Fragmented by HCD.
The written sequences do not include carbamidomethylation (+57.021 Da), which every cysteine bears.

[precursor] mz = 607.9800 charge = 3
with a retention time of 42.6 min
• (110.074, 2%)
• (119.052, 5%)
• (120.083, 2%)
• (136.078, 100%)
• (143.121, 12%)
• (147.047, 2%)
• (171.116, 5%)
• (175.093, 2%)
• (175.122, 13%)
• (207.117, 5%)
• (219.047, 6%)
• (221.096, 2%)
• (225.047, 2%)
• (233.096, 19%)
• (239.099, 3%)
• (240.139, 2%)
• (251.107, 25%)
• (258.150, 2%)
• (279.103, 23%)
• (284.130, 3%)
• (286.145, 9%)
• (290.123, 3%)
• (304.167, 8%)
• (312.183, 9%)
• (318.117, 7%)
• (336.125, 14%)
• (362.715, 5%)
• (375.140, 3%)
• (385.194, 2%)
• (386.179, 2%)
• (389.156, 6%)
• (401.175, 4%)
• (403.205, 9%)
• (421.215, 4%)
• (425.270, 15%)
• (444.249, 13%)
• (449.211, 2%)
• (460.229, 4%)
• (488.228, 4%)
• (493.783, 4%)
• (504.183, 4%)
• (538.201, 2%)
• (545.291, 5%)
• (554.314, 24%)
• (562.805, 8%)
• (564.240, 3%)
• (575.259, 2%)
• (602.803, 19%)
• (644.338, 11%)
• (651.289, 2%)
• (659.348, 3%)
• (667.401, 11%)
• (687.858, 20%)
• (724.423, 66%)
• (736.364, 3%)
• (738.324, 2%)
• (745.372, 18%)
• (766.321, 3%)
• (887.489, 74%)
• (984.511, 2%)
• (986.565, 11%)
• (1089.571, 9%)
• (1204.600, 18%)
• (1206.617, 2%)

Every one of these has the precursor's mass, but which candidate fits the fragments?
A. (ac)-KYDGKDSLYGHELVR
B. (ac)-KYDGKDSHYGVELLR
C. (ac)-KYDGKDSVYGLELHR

C

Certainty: 0.99
Interpreted peaks:
* 175.12 = y1 +R
* 312.18 = y2 +H
* 425.27 = y3 +L
* 554.31 = y4 +E
* 667.40 = y5 +L
* 724.42 = y6 +G
* 362.72 = y6(2+)
* 887.49 = y7 +Y
* 444.25 = y7(2+)
* 986.57 = y8 +V
* 493.78 = y8(2+)
* 171.12 = b1 +(ac)-K
* 449.21 = b3 +YD
* 488.23 = b4-H2O
* 143.12 = a1
* 421.22 = a3
* 221.10 = internal YG
* 251.11 = internal YD-CO
* 279.10 = internal YD
* 336.13 = internal YDG
* 110.07 = imm(H)
* 136.08 = imm(Y)